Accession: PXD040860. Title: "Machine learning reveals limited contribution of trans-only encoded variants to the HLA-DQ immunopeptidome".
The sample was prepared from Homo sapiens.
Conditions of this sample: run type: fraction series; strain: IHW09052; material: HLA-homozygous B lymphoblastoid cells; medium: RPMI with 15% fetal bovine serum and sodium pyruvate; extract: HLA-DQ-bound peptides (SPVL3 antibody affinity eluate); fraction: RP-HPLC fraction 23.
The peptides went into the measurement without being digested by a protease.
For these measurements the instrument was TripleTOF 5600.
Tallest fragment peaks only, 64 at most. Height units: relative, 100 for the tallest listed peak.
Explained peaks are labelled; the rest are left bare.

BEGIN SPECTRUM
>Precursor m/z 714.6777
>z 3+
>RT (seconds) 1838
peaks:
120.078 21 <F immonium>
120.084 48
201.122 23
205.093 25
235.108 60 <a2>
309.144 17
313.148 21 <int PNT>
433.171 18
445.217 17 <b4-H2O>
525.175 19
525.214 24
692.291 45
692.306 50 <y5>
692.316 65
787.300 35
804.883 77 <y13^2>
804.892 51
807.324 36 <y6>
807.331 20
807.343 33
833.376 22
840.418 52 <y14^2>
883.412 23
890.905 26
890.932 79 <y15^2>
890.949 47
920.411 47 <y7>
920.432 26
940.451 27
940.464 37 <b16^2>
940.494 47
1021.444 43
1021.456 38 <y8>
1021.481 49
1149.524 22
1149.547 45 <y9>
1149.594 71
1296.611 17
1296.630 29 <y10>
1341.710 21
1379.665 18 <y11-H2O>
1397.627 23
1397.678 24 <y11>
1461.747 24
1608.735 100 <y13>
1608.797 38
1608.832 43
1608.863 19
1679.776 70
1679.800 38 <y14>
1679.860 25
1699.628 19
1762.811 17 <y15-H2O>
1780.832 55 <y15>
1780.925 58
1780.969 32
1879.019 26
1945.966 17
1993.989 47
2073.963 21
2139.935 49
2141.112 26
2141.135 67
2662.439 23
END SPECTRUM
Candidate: FDVTAPNTFKTLDSWRDE [confident]
Modified residues: none | Precursor mass error: +2.2 ppm | Cleavages seen: 11 of 17 | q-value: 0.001 | Protein match: Ras-related protein Rab-7a (RAB7A, P51149) | Position in protein: 88-105 | Precursor neutral mass: 2141.011 Da | Residues the ladder does not order: F1-V3, P6-N7, S14-R16, D17-E18